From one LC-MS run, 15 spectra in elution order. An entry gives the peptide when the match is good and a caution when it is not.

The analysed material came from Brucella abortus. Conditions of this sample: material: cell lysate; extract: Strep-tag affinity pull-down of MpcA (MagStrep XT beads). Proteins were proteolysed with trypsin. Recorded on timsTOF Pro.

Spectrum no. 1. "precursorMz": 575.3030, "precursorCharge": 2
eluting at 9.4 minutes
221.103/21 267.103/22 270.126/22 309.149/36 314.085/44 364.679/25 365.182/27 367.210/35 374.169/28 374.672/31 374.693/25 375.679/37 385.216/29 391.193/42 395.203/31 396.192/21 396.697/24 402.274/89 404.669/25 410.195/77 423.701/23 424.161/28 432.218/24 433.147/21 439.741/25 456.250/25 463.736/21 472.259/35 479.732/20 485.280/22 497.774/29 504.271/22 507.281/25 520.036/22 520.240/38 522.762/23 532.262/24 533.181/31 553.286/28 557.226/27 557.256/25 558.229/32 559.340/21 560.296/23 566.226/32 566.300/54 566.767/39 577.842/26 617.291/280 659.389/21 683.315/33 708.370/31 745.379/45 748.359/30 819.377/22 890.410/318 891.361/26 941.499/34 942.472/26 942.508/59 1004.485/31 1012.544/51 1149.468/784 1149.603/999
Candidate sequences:
* HASVHTDAALK (confidence 0.99)
Explained peaks: 402.274 (y4), 941.499 (y9), 1012.544 (y10), 395.203 (b4), 532.262 (b5), 374.672 (b7(2+)), 819.377 (b8), 410.195 (b8(2+)), 890.410 (b9), 497.774 (y10-H2O(2+)), 367.210 (a4), 566.300 (parent-H2O(2+)), 1149.603 (parent)

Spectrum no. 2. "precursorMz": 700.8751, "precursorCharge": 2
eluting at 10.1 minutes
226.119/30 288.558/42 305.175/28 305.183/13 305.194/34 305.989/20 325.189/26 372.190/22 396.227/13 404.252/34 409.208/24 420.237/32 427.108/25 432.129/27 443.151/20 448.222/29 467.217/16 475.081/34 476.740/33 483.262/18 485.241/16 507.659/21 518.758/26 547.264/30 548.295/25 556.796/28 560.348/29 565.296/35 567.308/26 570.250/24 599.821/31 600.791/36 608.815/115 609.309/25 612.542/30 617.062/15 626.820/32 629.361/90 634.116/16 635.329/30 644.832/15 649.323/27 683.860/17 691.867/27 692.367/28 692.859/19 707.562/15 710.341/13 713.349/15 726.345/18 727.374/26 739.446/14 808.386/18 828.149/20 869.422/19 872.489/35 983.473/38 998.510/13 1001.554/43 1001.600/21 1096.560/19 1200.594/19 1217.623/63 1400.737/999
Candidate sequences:
* LASEENKPQVASK (confidence 0.99)
Explained peaks: 305.183 (y3), 404.252 (y4), 629.361 (y6), 565.296 (y10(2+)), 608.815 (y11(2+)), 869.422 (b8), 1096.560 (b10), 739.446 (y7-H2O), 635.329 (y12-H2O(2+)), 691.867 (parent-H2O(2+)), 692.367 (parent-NH3(2+)), 1400.737 (parent)

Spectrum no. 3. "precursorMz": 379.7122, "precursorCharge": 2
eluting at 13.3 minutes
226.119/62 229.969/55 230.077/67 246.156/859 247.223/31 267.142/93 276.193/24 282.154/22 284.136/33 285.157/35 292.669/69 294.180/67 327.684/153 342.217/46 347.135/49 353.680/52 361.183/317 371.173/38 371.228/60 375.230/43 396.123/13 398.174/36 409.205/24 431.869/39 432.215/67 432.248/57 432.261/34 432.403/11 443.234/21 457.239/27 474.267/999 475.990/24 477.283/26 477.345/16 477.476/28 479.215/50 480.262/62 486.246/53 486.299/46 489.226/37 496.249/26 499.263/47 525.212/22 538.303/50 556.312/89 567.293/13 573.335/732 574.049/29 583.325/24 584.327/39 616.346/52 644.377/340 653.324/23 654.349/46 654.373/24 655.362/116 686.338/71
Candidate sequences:
* NAVLDAR (confidence 0.99)
Explained peaks: 246.156 (y2), 361.183 (y3), 474.267 (y4), 573.335 (y5), 644.377 (y6), 285.157 (b3), 457.239 (y4-NH3), 556.312 (y5-NH3), 267.142 (b3-H2O)

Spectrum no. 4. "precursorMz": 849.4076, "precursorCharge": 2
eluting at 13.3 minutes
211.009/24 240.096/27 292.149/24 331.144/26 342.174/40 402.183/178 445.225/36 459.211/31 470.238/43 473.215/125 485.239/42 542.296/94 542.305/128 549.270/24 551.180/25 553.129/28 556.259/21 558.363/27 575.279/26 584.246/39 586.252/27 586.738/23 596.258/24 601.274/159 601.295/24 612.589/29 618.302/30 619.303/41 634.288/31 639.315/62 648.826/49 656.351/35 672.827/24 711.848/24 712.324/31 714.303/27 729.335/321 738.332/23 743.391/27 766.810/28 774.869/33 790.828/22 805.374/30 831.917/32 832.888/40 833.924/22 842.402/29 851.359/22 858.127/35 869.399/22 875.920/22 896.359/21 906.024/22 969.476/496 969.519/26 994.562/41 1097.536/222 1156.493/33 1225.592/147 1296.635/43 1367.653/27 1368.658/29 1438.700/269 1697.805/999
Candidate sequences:
* MQAAAQQPESNPAQAR (confidence 0.99)
Explained peaks: 542.305 (y5), 656.351 (y6), 743.391 (y7), 969.476 (y9), 485.239 (y9(2+)), 1097.536 (y10), 549.270 (y10(2+)), 1225.592 (y11), 1296.635 (y12), 648.826 (y12(2+)), 1367.653 (y13), 1438.700 (y14), 331.144 (b3), 402.183 (b4), 473.215 (b5), 601.274 (b6), 729.335 (b7), 1156.493 (b11), 639.315 (y6-NH3), 774.869 (y15-H2O(2+)), 584.246 (b6-NH3), 445.225 (a5), 1697.805 (parent), 342.174 (int(QAAA)), 1368.658 (y13 M+1)

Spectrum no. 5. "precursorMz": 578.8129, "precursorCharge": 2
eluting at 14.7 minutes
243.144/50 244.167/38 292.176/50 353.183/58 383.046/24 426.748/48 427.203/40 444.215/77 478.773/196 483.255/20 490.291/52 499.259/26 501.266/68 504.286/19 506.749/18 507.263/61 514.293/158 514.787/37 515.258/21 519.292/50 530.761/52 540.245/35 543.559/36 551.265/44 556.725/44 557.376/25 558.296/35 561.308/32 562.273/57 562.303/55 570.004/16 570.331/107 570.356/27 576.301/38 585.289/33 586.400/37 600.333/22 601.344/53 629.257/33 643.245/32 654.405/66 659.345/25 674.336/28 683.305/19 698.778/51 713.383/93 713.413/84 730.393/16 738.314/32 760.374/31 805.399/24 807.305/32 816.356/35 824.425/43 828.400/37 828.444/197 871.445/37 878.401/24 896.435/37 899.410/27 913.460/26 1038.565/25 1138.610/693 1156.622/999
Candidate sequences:
* EAKDLVEGAPK (confidence 0.99)
Explained peaks: 244.167 (y2), 501.266 (y5), 600.333 (y6), 713.413 (y7), 828.444 (y8), 478.773 (y9(2+)), 514.293 (y10(2+)), 913.460 (b9), 483.255 (y5-H2O), 896.435 (b9-NH3), 1156.622 (parent)

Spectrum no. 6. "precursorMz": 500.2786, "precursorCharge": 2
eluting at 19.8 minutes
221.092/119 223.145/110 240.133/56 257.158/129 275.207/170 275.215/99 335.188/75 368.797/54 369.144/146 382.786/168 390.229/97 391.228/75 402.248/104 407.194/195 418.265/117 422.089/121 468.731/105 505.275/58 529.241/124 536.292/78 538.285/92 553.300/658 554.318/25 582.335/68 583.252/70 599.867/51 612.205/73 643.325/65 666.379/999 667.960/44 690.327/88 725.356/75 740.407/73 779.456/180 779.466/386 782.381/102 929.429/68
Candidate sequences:
* GYLIYDKK (confidence 0.99)
Explained peaks: 275.207 (y2), 390.229 (y3), 553.300 (y4), 666.379 (y5), 779.466 (y6), 221.092 (b2), 725.356 (b6), 407.194 (int(YDK))

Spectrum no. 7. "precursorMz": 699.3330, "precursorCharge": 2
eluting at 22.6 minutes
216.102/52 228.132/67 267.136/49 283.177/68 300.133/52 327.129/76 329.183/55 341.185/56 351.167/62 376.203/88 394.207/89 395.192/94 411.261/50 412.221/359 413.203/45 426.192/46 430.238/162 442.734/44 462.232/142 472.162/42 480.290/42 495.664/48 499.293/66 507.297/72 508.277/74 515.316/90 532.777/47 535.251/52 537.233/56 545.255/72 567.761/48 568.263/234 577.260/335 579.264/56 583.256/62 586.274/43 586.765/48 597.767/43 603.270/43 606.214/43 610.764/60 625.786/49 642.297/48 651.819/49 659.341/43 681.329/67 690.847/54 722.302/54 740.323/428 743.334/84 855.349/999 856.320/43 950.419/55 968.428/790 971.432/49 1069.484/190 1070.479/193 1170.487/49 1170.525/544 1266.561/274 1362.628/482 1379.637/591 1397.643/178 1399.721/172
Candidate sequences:
* INTTIDYDETGR (confidence 0.99)
Explained peaks: 462.232 (y4), 577.260 (y5), 740.323 (y6), 855.349 (y7), 968.428 (y8), 1069.484 (y9), 535.251 (y9(2+)), 1170.525 (y10), 228.132 (b2), 329.183 (b3), 950.419 (y8-H2O), 1266.561 (y11-H2O), 412.221 (b4-H2O), 413.203 (b4-NH3), 1070.479 (y9 M+1)

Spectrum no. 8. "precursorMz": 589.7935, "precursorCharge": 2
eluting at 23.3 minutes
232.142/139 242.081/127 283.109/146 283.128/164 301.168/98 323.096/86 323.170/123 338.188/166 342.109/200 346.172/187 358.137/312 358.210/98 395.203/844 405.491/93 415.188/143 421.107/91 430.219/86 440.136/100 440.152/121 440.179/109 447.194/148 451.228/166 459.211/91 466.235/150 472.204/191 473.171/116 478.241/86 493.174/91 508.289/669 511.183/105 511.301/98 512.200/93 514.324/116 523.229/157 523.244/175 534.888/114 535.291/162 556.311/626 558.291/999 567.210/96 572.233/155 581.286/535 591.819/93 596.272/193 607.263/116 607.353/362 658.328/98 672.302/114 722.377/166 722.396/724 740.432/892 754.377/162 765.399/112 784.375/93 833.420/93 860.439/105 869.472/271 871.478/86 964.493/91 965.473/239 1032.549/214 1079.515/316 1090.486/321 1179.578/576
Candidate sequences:
* VDNQDVLGYR (confidence 0.99)
Explained peaks: 338.188 (y2), 395.203 (y3), 508.289 (y4), 607.353 (y5), 722.377 (y6), 964.493 (y8), 1079.515 (y9), 572.233 (b5), 784.375 (b7), 833.420 (y7-NH3), 440.179 (b4-NH3), 581.286 (parent-NH3(2+)), 358.137 (int(DNQ))
Further peaks fit a co-eluting peptide: M(ox)YEALPTGPGK (2+), giving 358.210 (y4), 440.152 (b3), 511.183 (b4), 556.311 (y6), 740.432 (y8), 869.472 (y9)

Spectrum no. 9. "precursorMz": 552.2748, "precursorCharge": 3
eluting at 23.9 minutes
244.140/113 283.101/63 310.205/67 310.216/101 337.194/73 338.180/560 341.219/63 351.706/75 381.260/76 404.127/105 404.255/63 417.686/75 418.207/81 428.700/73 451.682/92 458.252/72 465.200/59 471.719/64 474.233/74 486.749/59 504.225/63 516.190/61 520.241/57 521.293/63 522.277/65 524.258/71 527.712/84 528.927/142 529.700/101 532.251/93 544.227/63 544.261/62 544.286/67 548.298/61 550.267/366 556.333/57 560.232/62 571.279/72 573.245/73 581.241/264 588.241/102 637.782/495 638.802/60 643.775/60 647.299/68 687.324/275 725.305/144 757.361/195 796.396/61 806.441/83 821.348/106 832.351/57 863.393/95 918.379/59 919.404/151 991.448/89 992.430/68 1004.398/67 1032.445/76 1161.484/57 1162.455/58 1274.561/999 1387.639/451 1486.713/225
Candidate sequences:
* APVIIENC(cam)AHPDYR (confidence 0.99)
Explained peaks: 338.180 (y2), 550.267 (y4), 687.324 (y5), 918.379 (y7), 1032.445 (y8), 1161.484 (y9), 581.241 (y9(2+)), 1274.561 (y10), 637.782 (y10(2+)), 1387.639 (y11), 1486.713 (y12), 532.251 (y4-H2O), 544.261 (b10-H2O(2+))

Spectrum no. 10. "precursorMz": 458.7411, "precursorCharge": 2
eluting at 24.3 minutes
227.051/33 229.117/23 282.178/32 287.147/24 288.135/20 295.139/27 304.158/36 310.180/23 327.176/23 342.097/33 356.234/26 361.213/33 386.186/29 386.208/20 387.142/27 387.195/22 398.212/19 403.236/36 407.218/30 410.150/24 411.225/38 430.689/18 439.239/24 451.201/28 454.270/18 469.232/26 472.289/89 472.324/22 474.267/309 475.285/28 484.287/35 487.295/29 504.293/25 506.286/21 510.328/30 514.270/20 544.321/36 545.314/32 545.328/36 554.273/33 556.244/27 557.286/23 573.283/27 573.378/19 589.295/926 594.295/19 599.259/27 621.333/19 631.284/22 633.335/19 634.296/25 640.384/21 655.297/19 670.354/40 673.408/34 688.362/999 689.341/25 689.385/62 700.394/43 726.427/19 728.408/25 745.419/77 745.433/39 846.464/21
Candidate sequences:
* DIVDAVER (confidence 0.99)
Explained peaks: 304.158 (y2), 403.236 (y3), 474.267 (y4), 589.295 (y5), 688.362 (y6), 229.117 (b2), 386.208 (y3-NH3), 670.354 (y6-H2O), 310.180 (b3-H2O)

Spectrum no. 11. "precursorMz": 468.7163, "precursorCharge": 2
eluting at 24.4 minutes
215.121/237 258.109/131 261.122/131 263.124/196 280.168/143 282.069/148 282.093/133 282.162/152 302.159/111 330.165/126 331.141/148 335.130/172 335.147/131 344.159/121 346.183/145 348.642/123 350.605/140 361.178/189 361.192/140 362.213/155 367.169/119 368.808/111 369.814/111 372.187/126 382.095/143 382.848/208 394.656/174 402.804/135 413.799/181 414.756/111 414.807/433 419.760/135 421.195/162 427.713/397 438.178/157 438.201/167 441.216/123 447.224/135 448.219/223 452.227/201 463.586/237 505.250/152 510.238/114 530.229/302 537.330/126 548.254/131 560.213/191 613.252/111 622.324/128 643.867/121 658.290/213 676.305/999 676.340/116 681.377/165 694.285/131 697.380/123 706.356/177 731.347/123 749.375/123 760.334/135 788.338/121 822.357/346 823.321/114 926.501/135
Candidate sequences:
* LM(ox)EWADR (confidence 0.70)
Explained peaks: 361.178 (y3), 676.305 (y5), 261.122 (b2), 344.159 (y3-NH3), 530.229 (y4-NH3), 658.290 (y5-H2O)

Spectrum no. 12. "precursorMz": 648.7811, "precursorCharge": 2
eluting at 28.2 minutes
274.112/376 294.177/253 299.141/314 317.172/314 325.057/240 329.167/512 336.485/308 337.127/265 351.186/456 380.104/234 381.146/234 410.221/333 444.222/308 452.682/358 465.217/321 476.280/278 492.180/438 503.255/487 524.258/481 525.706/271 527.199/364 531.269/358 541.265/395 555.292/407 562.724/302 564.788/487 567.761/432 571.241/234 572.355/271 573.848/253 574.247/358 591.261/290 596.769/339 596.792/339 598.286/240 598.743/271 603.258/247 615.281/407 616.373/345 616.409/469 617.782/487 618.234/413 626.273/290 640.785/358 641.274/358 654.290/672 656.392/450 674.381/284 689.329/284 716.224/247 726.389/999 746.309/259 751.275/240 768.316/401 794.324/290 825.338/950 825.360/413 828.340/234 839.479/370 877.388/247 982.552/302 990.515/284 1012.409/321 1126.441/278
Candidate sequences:
* IGDWGDEDYAR (confidence 0.90)
Explained peaks: 768.316 (y6), 825.338 (y7), 1126.441 (y9), 751.275 (y6-NH3)

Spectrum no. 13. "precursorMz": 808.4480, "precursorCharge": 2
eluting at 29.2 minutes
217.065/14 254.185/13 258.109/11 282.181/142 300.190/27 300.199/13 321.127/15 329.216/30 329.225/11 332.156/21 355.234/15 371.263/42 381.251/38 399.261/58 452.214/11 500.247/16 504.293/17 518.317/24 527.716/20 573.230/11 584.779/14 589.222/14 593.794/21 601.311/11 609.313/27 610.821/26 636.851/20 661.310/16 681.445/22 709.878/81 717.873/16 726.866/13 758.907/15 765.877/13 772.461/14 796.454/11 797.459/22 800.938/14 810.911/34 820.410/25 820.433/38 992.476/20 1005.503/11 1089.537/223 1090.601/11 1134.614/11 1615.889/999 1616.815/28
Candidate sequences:
* VVTVKPGDTMASLAAR (confidence 0.90)
Explained peaks: 820.433 (y8), 992.476 (y10), 1089.537 (y11), 609.313 (y12(2+)), 758.907 (y15(2+)), 300.190 (b3), 399.261 (b4), 796.454 (b8), 282.181 (b3-H2O), 381.251 (b4-H2O), 371.263 (a4), 329.216 (int(TVK)), 573.230 (int(PGDTMA))

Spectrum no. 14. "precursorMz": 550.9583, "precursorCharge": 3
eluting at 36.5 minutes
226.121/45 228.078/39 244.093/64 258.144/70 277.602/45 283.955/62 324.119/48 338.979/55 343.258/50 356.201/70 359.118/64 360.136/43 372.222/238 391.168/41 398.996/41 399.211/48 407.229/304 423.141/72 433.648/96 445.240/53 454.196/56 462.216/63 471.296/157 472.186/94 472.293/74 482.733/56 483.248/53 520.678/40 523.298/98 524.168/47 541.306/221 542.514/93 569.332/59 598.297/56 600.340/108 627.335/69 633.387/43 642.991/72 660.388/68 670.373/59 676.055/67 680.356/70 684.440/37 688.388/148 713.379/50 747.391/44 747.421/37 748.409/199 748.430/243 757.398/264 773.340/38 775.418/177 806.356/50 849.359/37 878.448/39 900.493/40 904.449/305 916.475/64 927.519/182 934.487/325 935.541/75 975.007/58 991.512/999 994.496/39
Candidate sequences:
* RPSISFSEFEVPQK (confidence 0.99)
Explained peaks: 372.222 (y3), 471.296 (y4), 600.340 (y5), 747.391 (y6), 541.306 (b5), 688.388 (b6), 775.418 (b7), 904.449 (b8), 258.144 (y2-NH3), 523.298 (b5-H2O), 670.373 (b6-H2O), 757.398 (b7-H2O), 660.388 (a6), 747.421 (a7)

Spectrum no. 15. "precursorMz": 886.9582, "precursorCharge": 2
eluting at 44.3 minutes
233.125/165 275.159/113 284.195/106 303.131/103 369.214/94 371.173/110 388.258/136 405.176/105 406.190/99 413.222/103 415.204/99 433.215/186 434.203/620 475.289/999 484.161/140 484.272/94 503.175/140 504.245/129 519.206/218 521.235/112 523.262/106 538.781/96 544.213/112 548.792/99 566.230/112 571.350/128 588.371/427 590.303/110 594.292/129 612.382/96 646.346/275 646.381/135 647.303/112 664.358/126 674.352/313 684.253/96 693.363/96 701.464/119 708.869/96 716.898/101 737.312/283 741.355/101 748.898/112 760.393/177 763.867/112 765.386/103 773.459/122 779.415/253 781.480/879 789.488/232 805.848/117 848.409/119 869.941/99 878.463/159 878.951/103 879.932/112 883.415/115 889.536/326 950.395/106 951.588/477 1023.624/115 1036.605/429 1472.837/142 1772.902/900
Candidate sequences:
* FATNSTDFTSLISQIK (confidence 0.99)
Explained peaks: 388.258 (y3), 475.289 (y4), 588.371 (y5), 889.536 (y8), 1036.605 (y9), 434.203 (b4), 521.235 (b5), 737.312 (b7), 571.350 (y5-NH3), 1772.902 (parent), 303.131 (int(TNS))